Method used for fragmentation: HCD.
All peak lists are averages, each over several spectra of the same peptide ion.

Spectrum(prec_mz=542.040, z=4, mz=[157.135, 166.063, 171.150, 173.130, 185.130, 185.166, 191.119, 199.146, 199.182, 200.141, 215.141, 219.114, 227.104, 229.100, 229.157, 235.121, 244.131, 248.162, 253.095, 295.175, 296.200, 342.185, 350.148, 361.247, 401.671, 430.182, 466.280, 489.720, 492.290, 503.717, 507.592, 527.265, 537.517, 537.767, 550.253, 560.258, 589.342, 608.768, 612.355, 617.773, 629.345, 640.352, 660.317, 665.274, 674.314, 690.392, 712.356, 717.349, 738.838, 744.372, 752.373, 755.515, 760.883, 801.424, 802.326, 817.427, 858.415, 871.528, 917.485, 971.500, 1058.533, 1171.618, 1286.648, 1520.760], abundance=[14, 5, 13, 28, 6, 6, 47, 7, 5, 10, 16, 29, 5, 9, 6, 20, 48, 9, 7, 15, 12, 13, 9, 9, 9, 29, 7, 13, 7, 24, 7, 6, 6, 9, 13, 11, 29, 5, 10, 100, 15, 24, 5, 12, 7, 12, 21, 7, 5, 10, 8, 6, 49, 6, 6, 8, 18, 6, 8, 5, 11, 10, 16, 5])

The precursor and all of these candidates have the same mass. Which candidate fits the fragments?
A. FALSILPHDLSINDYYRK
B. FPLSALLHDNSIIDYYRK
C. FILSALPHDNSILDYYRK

Option A: FALSILPHDLSINDYYRK. Matched b and y ions by option: 15 for A, 6 for B and 10 for C.

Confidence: very high, 99%
Marked peaks:
466.280 → y3
629.345 → y4
744.372 → y5
858.415 → y6
971.500 → y7
1058.533 → y8
1171.618 → y9
1286.648 → y10
712.356 → y11(2+)
1520.760 → y12
760.883 → y12(2+)
507.592 → y12(3+)
817.427 → y13(2+)
917.485 → y15(2+)
219.114 → b2
752.373 → y12-NH3(2+)
191.119 → a2
350.148 → internal PHD